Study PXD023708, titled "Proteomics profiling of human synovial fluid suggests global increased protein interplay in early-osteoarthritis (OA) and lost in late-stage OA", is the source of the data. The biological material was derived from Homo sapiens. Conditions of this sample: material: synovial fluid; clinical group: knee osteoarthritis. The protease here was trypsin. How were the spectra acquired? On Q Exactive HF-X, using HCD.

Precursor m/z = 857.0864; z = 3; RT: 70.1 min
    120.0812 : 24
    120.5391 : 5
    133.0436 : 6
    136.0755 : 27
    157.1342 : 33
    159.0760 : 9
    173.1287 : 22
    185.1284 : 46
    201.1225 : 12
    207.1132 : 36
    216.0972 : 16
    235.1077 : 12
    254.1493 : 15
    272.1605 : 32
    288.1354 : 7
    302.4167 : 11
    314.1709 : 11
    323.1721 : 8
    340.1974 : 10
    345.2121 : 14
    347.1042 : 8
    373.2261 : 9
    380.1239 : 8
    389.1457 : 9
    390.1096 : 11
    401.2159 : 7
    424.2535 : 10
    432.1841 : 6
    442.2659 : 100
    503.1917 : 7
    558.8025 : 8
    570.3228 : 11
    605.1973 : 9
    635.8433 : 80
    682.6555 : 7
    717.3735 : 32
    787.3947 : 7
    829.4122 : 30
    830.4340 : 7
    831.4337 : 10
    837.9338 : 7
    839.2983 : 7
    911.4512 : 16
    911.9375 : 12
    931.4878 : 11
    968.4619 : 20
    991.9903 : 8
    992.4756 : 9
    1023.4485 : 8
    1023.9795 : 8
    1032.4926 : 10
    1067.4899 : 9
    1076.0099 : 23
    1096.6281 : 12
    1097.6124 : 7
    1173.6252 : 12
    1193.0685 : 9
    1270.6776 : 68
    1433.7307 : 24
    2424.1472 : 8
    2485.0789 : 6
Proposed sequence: IASFSQNC[Carbamidomethyl]DIYPGK[Carbamidomethyl]DFVQPPTK
Confidence: 90%
Modified residues: carbamidomethylation on C8 and carbamidomethylation on K14; Elemental formula: C115H173N29O36S; Precursor error: +2.1 ppm; Explained intensity: 76%; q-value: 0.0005; Protein: Kininogen-1 (KNG1, P01042); Protein positions: 241-262; Protein's organism: Homo sapiens; Measured neutral mass: 2568.237 Da; Stretches of unproven order: I1-A2, D9-I10, D15-V17, P20-K22
Matched peaks:
* 345.2121 = y3
* 442.2659 = y4
* 570.3228 = y5
* 931.4878 = y8
* 558.8025 = y9(2+)
* 1173.6252 = y10
* 1270.6776 = y11
* 635.8433 = y11(2+)
* 1433.7307 = y12
* 717.3735 = y12(2+)
* 831.4337 = y14(2+)
* 911.4512 = y15(2+)
* 968.4619 = y16(2+)
* 1032.4926 = y17(2+)
* 1076.0099 = y18(2+)
* 1193.0685 = y20(2+)
* 185.1284 = b2
* 272.1605 = b3
* 424.2535 = y4-H2O
* 1023.9795 = y17-NH3(2+)
* 1067.4899 = y18-NH3(2+)
* 254.1493 = b3-H2O
* 401.2159 = b4-H2O
* 157.1342 = a2
* 159.0760 = internal AS
* 207.1132 = internal SF-CO
* 216.0972 = internal SQ
* 235.1077 = internal SF
* 323.1721 = internal QPP
* 340.1974 = internal PGK[Carbamidomethyl]
* 389.1457 = internal C[Carbamidomethyl]DI
* 390.1096 = internal NC[Carbamidomethyl]D
* 503.1917 = internal NC[Carbamidomethyl]DI
* 120.0812 = immonium F
* 133.0436 = immonium C(cam)
* 136.0755 = immonium Y